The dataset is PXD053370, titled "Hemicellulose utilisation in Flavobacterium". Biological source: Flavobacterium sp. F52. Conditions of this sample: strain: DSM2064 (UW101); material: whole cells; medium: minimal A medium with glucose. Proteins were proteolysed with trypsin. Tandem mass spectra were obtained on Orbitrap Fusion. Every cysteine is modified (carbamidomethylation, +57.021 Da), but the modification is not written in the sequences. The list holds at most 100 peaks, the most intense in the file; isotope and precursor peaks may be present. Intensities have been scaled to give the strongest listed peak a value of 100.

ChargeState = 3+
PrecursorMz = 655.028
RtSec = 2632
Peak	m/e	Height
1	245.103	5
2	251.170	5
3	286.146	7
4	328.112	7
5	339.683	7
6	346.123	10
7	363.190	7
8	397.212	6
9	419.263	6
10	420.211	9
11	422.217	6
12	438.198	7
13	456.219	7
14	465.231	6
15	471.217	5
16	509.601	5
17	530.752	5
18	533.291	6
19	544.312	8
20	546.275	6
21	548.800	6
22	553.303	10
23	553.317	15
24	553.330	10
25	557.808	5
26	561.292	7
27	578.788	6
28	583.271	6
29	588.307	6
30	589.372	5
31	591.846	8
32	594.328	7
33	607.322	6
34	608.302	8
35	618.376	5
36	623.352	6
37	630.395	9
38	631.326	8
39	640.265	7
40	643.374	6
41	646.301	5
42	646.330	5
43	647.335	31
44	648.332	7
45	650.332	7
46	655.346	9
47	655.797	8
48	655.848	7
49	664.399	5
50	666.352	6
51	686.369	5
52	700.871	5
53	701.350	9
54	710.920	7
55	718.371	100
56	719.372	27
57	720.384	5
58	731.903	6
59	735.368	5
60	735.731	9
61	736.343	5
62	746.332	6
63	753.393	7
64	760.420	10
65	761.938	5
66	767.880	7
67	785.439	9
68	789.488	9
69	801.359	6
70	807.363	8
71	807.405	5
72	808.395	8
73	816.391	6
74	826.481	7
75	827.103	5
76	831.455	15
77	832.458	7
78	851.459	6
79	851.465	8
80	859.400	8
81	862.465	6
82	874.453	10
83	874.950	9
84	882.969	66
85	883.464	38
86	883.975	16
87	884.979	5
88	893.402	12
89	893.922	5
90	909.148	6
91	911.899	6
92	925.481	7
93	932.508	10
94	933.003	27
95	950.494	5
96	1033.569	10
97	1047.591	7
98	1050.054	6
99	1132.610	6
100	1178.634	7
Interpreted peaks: 363.190 -> y3 +DTK, 420.211 -> y4 +G, 533.291 -> y5 +I, 647.335 -> y6 +N, 718.371 -> y7 +A, 831.455 -> y8 +L, 1178.634 -> y11 +FSL, 882.969 -> y16 2+, 785.439 -> b7, 932.508 -> b8 +F, 1132.610 -> b10 +SL, 623.352 -> b11 2+ +L, 701.350 -> y7-NH3, 874.453 -> y16-NH3 2+, 557.808 -> b10-H2O 2+, 328.112 -> int DET-H2O, 346.123 -> int DET, 648.332 -> y6 isotope, 719.372 -> y7 isotope, 832.458 -> y8 isotope, 874.950 -> y16-NH3 2+ isotope, 883.464 -> y16 2+ isotope
Call: VVDETKLFSLLANIGDTK (prob. 0.99)
Mods: none
Elemental formula: C88H147N21O29
Stretches of unproven order: D3-L7, S9-L10, D16-K18